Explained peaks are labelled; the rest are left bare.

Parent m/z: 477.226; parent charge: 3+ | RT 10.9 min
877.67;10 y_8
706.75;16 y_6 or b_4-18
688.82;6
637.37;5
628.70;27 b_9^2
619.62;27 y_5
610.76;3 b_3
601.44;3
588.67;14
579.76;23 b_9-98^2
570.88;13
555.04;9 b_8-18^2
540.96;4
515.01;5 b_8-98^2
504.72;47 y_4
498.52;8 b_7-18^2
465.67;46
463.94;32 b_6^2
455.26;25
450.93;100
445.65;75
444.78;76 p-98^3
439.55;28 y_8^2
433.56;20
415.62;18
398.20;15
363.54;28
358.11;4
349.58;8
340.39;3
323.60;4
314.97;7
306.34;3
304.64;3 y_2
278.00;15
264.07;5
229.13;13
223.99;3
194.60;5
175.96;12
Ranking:
#1 (+229.16)-RS(+79.97)GNSDSIER (prob. 50%)
#2 (+229.16)-RSGNS(+79.97)DSIER (prob. 50%)
Protein: Aprataxin (APTX, Q7Z2E3)
Protein positions: 131-140
Taxon: Homo sapiens

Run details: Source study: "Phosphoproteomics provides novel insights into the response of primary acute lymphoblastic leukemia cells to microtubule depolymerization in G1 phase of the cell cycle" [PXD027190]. The material is from Homo sapiens. Experimental condition: strain: ALL-5 primary acute lymphoblastic leukemia cells; material: cells (G1 phase, elutriated); health: acute lymphoblastic leukemia; medium: Iscove's Modified Dulbecco's Medium with supplements; extract: phosphopeptide enriched (TiO2 and Fe-NTA). The sample was digested using trypsin. Tandem mass spectra were obtained on Orbitrap Fusion Lumos. Fragment masses are of low resolution, good to about 0.5 m/z.